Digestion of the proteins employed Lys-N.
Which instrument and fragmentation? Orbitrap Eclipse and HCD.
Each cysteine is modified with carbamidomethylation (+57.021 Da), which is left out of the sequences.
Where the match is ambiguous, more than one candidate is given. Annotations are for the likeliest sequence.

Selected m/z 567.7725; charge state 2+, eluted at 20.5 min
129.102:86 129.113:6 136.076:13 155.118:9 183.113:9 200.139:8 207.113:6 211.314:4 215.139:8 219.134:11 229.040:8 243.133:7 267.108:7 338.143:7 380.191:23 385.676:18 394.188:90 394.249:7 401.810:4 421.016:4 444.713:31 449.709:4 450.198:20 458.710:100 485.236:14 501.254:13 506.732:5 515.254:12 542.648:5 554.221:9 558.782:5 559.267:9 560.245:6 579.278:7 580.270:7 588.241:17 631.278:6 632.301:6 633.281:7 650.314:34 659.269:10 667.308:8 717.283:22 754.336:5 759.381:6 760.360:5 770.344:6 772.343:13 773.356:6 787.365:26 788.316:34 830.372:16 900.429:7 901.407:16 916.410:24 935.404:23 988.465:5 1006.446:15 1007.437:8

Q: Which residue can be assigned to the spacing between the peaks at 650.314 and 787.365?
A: For a gap of 137.051, the match is histidine (H), with residue mass 137.059.

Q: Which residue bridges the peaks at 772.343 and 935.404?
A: It works out to 163.061, which fits tyrosine (Y) (residue mass 163.063).

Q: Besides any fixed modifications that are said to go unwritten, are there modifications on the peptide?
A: No.

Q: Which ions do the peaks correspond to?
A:
- y2, 219.134
- y4, 485.236
- y7, 772.343
- y8, 935.404
- y9, 1006.446
- b2, 200.139
- b5, 579.278
- b6, 650.314
- b7, 787.365
- b7++, 394.188
- b8, 916.410
- b8++, 458.710
- b9++, 515.254
- y6-H2O, 667.308
- y7-H2O, 754.336
- b2-NH3, 183.113
- b6-H2O, 632.301
- b6-NH3, 633.281
- b7-NH3, 770.344
- b7-NH3++, 385.676
- b8-H2O++, 449.709
- b8-NH3++, 450.198
- b9-NH3++, 506.732
- a7, 759.381
- parent-NH3++, 559.267
- internal EI-CO, 215.139
- internal EI, 243.133
- internal HE, 267.108
- internal EAH, 338.143
- internal HEI, 380.191
- Y immonium, 136.076

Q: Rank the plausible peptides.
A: {"KAYSEAHEIS": 0.99}

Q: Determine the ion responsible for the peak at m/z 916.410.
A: The peak at m/z 916.410 is assigned to b8, which represents the first 8 residues (KAYSEAHE), charge 1+.

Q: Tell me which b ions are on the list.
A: b2, b5, b6, b7, b8 and b9.

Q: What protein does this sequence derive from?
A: 14-3-3 protein gamma (YWHAG, P61981), residues 152 to 161.

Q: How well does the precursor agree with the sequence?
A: The calculated m/z equals 567.7749; accordingly, the error equals -4.3 ppm.